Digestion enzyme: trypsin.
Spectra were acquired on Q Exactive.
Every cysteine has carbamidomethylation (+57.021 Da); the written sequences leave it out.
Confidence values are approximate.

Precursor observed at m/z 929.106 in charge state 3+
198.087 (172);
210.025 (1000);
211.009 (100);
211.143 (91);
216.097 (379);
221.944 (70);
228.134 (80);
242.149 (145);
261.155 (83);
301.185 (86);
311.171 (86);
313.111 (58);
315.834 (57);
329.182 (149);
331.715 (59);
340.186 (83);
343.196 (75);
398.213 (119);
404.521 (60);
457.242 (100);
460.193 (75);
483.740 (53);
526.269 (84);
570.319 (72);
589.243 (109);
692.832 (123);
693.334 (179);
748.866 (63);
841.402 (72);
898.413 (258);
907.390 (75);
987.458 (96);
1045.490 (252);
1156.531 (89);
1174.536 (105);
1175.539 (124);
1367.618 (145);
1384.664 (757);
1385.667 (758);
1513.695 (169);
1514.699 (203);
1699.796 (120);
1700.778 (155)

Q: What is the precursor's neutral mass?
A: (m/z − 1.00728) × 3 = 2784.296 Da.

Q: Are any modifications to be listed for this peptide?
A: Negative.

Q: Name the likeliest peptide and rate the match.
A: NTLQLNESWWEPLEFGWEQHNK [0.99]

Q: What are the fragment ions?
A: 198.087 b2-H2O; 211.143 internal-PL; 216.097 b2; 228.134 internal-LN; 242.149 internal-LQ; 261.155 y2; 301.185 a3; 311.171 b3-H2O; 329.182 b3; 340.186 internal-EPL; 343.196 internal-TLQ; 398.213 y3; 457.242 b4; 460.193 internal-SWW; 526.269 y4; 570.319 b5; 589.243 internal-ESWW; 692.832 y11(2+); 693.334 y11(2+) isotope; 841.402 y6; 898.413 y7; 1045.490 y8; 1156.531 y9-H2O; 1174.536 y9; 1175.539 y9 isotope; 1367.618 y11-NH3; 1384.664 y11; 1385.667 y11 isotope; 1513.695 y12; 1514.699 y12 isotope; 1699.796 y13

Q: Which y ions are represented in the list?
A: y2, y3, y4, y6, y7, y8, y9, y11, y12 and y13.

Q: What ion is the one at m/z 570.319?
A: The annotation at m/z 570.319 is b5, which stands for the first 5 residues (NTLQL), charge 1+.

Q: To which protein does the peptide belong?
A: Uncharacterized protein (ECC02_003325, A0A7J6YAK2, Trypanosoma cruzi), residues 1007 to 1028 (shared; other genes: 1).

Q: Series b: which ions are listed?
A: b2, b3, b4 and b5.